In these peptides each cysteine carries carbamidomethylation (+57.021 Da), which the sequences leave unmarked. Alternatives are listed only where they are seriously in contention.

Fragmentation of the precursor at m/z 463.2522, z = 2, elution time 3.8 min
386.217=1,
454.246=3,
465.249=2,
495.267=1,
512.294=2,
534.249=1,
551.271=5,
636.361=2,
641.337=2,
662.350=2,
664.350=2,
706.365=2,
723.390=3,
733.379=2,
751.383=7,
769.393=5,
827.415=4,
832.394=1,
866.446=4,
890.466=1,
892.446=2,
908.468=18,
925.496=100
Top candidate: RQEHLSR
Reliability: 99%
Modifications: none; Molecular formula: C37H64N16O12; Calculated monoisotopic mass: 924.4890 Da; Share of listed intensity explained: 79%; Backbone bonds with an ion: 6 of 6; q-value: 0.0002; Observed mass: 924.490 Da
Peaks accounted for:
386.217=1 (a3),
454.246=3 (precursor-H2O(2+)),
465.249=2 (?),
495.267=1 (y4-NH3),
512.294=2 (y4),
534.249=1 (?),
551.271=5 (b4),
636.361=2 (a5),
641.337=2 (y5),
662.350=2 (?),
664.350=2 (b5),
706.365=2 (?),
723.390=3 (a6),
733.379=2 (b6-H2O),
751.383=7 (b6),
769.393=5 (y6),
827.415=4 (?),
832.394=1 (?),
866.446=4 (?),
890.466=1 (?),
892.446=2 (?),
908.468=18 (?),
925.496=100 (precursor)

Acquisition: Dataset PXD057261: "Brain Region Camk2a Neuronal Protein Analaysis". The sample was sourced from Mus musculus. Conditions of this sample: extract: BONCAT-labelled protein enrichment (DBCO beads). Proteolysis: trypsin. The instrument used was timsTOF Pro.